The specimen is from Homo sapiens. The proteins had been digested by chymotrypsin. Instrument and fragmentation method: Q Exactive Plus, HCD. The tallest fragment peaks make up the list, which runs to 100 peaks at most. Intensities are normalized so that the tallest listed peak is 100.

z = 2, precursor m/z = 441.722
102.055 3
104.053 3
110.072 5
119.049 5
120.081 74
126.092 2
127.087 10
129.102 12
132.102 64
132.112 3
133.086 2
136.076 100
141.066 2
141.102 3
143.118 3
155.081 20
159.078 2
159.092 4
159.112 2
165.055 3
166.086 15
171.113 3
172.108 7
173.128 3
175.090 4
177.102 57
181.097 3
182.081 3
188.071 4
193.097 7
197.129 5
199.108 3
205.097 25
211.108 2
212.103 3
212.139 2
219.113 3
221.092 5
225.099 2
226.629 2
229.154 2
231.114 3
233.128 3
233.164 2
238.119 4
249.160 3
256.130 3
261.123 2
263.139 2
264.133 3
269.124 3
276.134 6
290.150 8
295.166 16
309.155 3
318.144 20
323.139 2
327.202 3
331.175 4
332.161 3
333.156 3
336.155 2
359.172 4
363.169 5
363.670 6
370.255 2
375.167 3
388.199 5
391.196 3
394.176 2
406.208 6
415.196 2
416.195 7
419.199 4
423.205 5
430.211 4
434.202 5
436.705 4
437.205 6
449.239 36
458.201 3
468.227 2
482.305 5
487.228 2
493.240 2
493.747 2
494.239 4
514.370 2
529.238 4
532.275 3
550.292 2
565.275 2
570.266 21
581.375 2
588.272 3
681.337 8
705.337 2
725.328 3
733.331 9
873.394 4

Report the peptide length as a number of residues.
9 residues long.

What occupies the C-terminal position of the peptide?
Leucine or isoleucine (L/I)

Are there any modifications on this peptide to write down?
No modification to report.

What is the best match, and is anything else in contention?
GFAGTPGYL 0.99

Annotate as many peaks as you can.
- Imm-F, 120.081
- int PG-CO, 127.087
- y1, 132.102
- Imm-Y, 136.076
- int GT-H2O, 141.066
- int PG, 155.081
- int GT, 159.078
- int TP-CO, 171.113
- a2, 177.102
- int TP-H2O, 181.097
- int GY-CO, 193.097
- int TP, 199.108
- b2, 205.097
- int FA, 219.113
- int GY, 221.092
- int GTP-H2O, 238.119
- int GTP, 256.130
- b3, 276.134
- y2, 295.166
- int PGY, 318.144
- b4, 333.156
- a5, 406.208
- b5-H2O, 416.195
- b5, 434.202
- y4, 449.239
- y5-H2O, 532.275
- y5, 550.292
- b7-H2O, 570.266
- b7, 588.272
- b8-H2O, 733.331

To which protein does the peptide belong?
Calcium/calmodulin-dependent protein kinase type II subunit beta (CAMK2B, Q13554), residues 173 to 181 (other genes whose proteins hold it: 3).